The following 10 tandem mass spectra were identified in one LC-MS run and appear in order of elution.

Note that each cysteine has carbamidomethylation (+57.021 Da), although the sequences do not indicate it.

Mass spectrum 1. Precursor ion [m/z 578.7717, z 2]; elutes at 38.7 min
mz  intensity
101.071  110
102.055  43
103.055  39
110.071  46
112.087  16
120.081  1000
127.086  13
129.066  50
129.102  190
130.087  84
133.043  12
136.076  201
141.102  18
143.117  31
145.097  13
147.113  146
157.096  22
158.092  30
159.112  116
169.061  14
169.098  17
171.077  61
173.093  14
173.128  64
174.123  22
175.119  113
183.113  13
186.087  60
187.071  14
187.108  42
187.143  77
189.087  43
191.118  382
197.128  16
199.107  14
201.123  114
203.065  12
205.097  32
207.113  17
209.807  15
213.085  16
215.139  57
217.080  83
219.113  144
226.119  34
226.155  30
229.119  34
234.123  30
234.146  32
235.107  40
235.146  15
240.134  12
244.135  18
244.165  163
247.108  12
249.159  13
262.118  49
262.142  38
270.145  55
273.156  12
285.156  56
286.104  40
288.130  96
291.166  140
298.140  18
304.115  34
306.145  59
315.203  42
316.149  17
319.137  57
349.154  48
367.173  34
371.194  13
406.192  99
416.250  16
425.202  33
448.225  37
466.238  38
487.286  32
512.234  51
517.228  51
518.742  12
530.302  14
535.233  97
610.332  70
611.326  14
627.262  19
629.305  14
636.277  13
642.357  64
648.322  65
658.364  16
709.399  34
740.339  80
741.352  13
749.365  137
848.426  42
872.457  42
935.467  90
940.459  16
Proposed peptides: {"TDSILDSYDK": 0.90}
Modified residues: none
Theoretical neutral mass: 1155.5295 Da
Share of listed intensity explained: 17%
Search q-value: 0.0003
Peak labels: 147.113 -> y1; 262.142 -> y2; 425.202 -> y3; 512.234 -> y4; 627.262 -> y5; 740.339 -> y6; 940.459 -> y8; 217.080 -> b2; 304.115 -> b3; 129.102 -> y1-18; 130.087 -> y1-17; 286.104 -> b3-18; 189.087 -> a2; 136.076 -> Imm-Y

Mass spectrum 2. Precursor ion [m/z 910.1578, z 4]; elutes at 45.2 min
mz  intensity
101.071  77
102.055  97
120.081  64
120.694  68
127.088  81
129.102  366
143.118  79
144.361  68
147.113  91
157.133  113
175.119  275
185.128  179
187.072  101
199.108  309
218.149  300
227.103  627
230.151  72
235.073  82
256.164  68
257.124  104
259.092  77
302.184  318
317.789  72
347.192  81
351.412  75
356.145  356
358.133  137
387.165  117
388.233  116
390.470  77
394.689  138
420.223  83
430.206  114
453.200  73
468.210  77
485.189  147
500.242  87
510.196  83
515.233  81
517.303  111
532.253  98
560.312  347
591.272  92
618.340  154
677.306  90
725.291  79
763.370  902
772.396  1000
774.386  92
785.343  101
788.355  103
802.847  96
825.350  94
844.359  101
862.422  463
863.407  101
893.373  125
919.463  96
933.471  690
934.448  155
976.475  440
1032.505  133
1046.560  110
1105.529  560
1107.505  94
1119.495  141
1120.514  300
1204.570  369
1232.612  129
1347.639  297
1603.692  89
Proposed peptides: {"QFQQQQAASAVTSM[Oxidation]SQAPEPEEEGEADETGLEAK": 0.90}
Modified residues: oxidation on M14
Theoretical neutral mass: 3636.6010 Da
Share of listed intensity explained: 28%
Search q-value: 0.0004
Peak labels: 147.113 -> y1; 218.149 -> y2; 347.192 -> y3; 517.303 -> y5; 618.340 -> y6; 862.422 -> y8; 933.471 -> y9; 1119.495 -> y11; 1603.692 -> y15; 532.253 -> b4; 788.355 -> b6; 129.102 -> y1-18; 387.165 -> b3-17; 515.233 -> b4-17; 101.071 -> a1; 356.145 -> int. EPE; 453.200 -> int. PEPE; 485.189 -> int. EPEE; 102.055 -> Imm-E; 120.081 -> Imm-F

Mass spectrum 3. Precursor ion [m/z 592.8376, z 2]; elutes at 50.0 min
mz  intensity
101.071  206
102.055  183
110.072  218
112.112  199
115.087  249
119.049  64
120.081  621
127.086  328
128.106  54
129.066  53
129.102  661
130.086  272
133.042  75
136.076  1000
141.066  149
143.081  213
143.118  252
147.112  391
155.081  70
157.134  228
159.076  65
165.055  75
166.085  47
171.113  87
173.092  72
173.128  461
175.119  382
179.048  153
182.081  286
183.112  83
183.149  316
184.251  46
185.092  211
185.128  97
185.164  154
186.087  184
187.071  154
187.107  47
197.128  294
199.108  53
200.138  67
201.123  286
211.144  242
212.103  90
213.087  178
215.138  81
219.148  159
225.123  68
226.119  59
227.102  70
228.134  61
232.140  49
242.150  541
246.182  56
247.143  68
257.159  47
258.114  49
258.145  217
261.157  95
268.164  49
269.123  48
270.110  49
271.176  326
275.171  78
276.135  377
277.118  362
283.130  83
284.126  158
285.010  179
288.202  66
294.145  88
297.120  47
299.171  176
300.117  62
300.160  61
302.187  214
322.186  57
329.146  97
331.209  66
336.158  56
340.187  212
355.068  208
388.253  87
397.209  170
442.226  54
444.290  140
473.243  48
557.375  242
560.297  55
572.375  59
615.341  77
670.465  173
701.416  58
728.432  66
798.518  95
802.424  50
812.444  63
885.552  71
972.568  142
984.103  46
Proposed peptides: {"DPSSQIILVGR": 0.90}
Modified residues: none
Theoretical neutral mass: 1183.6561 Da
Share of listed intensity explained: 13%
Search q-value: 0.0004
Peak labels: 175.119 -> y1; 232.140 -> y2; 331.209 -> y3; 444.290 -> y4; 557.375 -> y5; 670.465 -> y6; 798.518 -> y7; 885.552 -> y8; 972.568 -> y9; 213.087 -> b2; 300.117 -> b3; 185.092 -> a2; 101.071 -> Imm-Q

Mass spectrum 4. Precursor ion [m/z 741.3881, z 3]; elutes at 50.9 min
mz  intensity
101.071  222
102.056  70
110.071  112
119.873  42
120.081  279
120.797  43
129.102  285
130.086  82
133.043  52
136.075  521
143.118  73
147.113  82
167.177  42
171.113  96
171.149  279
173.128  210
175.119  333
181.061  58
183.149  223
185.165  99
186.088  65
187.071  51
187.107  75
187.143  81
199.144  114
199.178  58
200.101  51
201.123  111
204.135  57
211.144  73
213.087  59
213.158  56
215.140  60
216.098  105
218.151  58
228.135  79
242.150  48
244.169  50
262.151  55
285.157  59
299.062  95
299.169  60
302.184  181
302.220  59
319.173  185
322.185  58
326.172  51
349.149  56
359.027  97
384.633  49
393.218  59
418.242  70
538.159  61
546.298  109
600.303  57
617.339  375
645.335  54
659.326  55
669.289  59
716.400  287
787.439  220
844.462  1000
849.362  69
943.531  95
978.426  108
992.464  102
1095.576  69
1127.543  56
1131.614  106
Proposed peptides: {"VVSQETYGQVSTVGAVAQVGSR": 0.99}
Modified residues: none
Theoretical neutral mass: 2221.1339 Da
Share of listed intensity explained: 62%
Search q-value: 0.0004
Peak labels: 175.119 -> y1; 262.151 -> y2; 319.173 -> y3; 418.242 -> y4; 546.298 -> y5; 617.339 -> y6; 716.400 -> y7; 787.439 -> y8; 844.462 -> y9; 943.531 -> y10; 1131.614 -> y12; 199.144 -> b2; 992.464 -> b9; 600.303 -> y6-17; 171.149 -> a2; 143.118 -> int. AV-28; 171.113 -> int. AV; 173.128 -> int. TV-28; 186.088 -> int. GQ; 187.107 -> int. VS; 200.101 -> int. AQ; 201.123 -> int. TV; 216.098 -> int. SQ; 228.135 -> int. QV; 242.150 -> int. AVA; 285.157 -> int. GQV; 299.169 -> int. VAQ; 349.149 -> int. YGQ; 101.071 -> Imm-Q; 102.056 -> Imm-E; 136.075 -> Imm-Y

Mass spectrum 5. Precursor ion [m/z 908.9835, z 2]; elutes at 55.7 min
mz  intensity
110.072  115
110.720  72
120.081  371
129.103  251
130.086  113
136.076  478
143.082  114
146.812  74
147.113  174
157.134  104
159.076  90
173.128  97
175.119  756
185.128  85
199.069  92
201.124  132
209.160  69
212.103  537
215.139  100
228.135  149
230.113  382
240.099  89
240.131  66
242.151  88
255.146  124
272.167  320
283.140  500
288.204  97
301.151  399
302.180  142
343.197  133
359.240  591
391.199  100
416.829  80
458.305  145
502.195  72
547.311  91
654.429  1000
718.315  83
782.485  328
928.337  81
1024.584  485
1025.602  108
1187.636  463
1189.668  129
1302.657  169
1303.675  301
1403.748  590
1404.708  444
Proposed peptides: {"AASALTDYNQQPVVAIR": 0.99}
Modified residues: none
Theoretical neutral mass: 1815.9479 Da
Share of listed intensity explained: 65%
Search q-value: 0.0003
Peak labels: 175.119 -> y1; 288.204 -> y2; 359.240 -> y3; 458.305 -> y4; 654.429 -> y6; 782.485 -> y7; 1024.584 -> y9; 1187.636 -> y10; 1302.657 -> y11; 1403.748 -> y12; 143.082 -> b2; 230.113 -> b3; 301.151 -> b4; 212.103 -> b3-18; 283.140 -> b4-18; 157.134 -> int. AL-28; 159.076 -> int. AS; 185.128 -> int. AL; 215.139 -> int. LT; 343.197 -> int. ASAL; 136.076 -> Imm-Y

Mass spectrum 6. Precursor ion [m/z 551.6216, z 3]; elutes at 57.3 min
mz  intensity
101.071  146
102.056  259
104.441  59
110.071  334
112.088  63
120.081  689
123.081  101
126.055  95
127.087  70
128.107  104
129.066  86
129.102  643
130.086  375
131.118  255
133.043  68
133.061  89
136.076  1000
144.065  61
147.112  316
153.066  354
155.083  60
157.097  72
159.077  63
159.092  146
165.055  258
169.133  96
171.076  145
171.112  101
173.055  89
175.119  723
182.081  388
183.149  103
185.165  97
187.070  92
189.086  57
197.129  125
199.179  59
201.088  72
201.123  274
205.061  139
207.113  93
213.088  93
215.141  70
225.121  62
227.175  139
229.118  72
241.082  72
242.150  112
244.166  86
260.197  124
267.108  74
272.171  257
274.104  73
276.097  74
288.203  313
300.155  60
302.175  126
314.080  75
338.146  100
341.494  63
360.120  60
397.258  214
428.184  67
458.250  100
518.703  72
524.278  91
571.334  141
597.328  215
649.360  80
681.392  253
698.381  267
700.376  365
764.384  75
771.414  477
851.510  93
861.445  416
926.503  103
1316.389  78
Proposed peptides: {"VGVQDDIDLTAEHLK": 0.99}
Modified residues: none
Theoretical neutral mass: 1651.8417 Da
Share of listed intensity explained: 23%
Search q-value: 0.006
Peak labels: 147.112 -> y1; 260.197 -> y2; 397.258 -> y3; 597.328 -> y5; 698.381 -> y6; 926.503 -> y8; 157.097 -> b2; 130.086 -> y1-17; 129.102 -> a2; 101.071 -> Imm-Q; 102.056 -> Imm-E; 110.071 -> Imm-H

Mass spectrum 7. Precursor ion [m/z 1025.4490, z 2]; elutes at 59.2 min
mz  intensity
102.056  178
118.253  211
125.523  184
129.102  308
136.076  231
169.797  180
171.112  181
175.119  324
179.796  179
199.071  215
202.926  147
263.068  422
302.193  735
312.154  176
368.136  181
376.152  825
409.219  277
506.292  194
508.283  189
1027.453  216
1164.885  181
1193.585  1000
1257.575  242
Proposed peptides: {"M[Oxidation]DLESSNPNM[Oxidation]YDLVAYR": 0.90}
Modified residues: oxidation on M1 and oxidation on M10
Theoretical neutral mass: 2048.8819 Da
Share of listed intensity explained: 58%
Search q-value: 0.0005
Peak labels: 175.119 -> y1; 409.219 -> y3; 508.283 -> y4; 1257.575 -> y10; 263.068 -> b2; 376.152 -> b3; 1193.585 -> y10-64; 199.071 -> b2-64; 312.154 -> b3-64; 102.056 -> Imm-E; 136.076 -> Imm-Y

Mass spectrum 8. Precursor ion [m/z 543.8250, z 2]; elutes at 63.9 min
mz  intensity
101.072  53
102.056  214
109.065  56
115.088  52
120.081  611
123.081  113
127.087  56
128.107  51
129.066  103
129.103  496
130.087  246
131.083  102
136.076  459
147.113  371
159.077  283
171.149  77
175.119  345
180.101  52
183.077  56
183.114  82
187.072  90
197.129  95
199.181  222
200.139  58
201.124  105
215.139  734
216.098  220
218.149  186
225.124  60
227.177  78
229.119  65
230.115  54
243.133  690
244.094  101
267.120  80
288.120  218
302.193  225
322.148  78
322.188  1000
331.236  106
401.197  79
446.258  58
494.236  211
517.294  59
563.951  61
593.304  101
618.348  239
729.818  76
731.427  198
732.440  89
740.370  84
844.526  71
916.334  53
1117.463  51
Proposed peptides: {"LEILTADLAK": 0.99}
Modified residues: none
Theoretical neutral mass: 1085.6332 Da
Share of listed intensity explained: 42%
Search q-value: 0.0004
Peak labels: 147.113 -> y1; 218.149 -> y2; 331.236 -> y3; 446.258 -> y4; 517.294 -> y5; 618.348 -> y6; 731.427 -> y7; 844.526 -> y8; 243.133 -> b2; 129.103 -> y1-18; 130.087 -> y1-17; 200.139 -> y2-18; 201.124 -> y2-17; 225.124 -> b2-18; 215.139 -> a2; 288.120 -> int. TAD; 102.056 -> Imm-E

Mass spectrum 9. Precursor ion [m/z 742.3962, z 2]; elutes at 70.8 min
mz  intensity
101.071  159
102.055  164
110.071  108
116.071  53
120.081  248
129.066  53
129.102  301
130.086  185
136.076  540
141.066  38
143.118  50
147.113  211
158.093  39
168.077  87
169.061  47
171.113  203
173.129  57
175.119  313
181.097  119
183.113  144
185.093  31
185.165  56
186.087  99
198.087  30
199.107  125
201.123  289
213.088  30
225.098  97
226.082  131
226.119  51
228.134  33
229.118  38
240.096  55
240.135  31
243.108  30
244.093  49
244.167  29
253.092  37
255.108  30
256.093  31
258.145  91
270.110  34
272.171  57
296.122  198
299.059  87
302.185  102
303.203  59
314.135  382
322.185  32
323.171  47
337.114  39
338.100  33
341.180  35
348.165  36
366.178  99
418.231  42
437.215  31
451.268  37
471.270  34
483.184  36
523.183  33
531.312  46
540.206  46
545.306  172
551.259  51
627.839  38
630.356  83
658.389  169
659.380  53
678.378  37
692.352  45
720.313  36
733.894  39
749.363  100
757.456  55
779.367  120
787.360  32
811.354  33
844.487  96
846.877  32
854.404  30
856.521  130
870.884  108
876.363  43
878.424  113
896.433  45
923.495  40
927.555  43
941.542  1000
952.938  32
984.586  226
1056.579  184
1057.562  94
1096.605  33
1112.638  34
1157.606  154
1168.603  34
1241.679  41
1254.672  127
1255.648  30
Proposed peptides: {"QNEQGAILNEVLR": 0.98}
Modified residues: none
Theoretical neutral mass: 1482.7791 Da
Share of listed intensity explained: 16%
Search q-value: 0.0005
Peak labels: 175.119 -> y1; 630.356 -> y5; 856.521 -> y7; 927.555 -> y8; 984.586 -> y9; 1112.638 -> y10; 1241.679 -> y11; 243.108 -> b2; 158.093 -> y1-17; 225.098 -> b2-18; 226.082 -> b2-17; 483.184 -> b4-17; 540.206 -> b5-17; 101.071 -> a1; 102.055 -> Imm-E
Likely also present: EVPTDPSVLGELAR/2 at m/z 741.89, with 229.118 -> b2; 545.306 -> y5; 658.389 -> y6; 757.456 -> y7; 844.487 -> y8; 941.542 -> y9; 1157.606 -> y11; 1254.672 -> y12

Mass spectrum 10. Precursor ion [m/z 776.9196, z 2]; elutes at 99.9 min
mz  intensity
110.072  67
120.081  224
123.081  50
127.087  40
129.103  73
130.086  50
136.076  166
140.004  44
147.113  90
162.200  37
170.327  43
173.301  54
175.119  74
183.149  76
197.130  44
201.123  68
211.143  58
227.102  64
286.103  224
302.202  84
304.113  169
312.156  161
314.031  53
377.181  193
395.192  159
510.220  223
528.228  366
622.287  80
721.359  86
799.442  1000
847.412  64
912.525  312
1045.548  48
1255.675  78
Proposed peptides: {"[Gln->pyro-Glu]-QLSTDILPSLAANAR": 0.90}
Modified residues: cyclisation to pyroglutamate on the N-terminus
Theoretical neutral mass: 1551.8257 Da
Share of listed intensity explained: 64%
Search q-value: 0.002
Peak labels: 175.119 -> y1; 799.442 -> y8; 912.525 -> y9; 312.156 -> b3; 528.228 -> b5; 395.192 -> b4-18; 510.220 -> b5-18; 197.130 -> a2; 183.149 -> int. LP-28; 201.123 -> int. LS; 211.143 -> int. LP; 286.103 -> int. STD-18; 304.113 -> int. STD

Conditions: Source species: Phaeodactylum tricornutum. Sample conditions: strain: Pt1 CCMP2561; material: cells; time: 7 days. Digestion of the proteins employed trypsin. MS instrument: Q Exactive HF | fragmentation: HCD.